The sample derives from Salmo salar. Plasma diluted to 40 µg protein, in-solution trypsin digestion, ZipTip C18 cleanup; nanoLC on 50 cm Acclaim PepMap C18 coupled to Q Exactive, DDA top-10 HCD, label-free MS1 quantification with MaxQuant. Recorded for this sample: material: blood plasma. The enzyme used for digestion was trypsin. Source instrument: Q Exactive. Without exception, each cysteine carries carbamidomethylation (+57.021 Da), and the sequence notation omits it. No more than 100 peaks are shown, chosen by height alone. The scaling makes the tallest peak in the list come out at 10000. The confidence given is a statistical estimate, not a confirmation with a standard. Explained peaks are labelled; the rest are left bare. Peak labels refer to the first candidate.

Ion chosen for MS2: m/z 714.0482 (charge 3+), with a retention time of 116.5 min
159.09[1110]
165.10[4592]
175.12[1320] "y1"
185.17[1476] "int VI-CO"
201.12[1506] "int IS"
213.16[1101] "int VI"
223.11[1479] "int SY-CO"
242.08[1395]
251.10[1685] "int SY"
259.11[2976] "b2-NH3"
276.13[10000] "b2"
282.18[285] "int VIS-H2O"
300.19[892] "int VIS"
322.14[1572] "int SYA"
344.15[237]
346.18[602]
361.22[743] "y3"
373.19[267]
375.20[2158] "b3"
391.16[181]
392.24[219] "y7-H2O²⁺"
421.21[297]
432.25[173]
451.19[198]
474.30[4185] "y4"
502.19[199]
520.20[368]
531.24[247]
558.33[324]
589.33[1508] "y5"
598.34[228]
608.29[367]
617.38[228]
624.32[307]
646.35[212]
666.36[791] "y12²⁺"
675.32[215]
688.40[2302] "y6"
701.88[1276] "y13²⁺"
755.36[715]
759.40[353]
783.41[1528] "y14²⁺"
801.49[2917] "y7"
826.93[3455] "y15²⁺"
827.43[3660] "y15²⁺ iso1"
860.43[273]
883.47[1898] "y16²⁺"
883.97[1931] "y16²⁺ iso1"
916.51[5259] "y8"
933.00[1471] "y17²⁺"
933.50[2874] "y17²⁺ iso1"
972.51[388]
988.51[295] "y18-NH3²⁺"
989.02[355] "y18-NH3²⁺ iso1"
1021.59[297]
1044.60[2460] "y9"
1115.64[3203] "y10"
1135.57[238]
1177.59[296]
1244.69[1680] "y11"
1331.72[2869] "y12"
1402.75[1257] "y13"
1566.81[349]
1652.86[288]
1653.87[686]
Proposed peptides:
  FQVISYASQ(+0.98)AKDIVDIVSR, probability 98%
Chemical formula: C96H154N24O31; Explained intensity: 83%; Cleavages seen: 16 of 18; Protein: C3/C5 convertase (si:ch1073-280e3.1, A0A1S3NRD5); Species: Salmo salar; Order not fixed by the main ion series: F1-Q2, V17-S18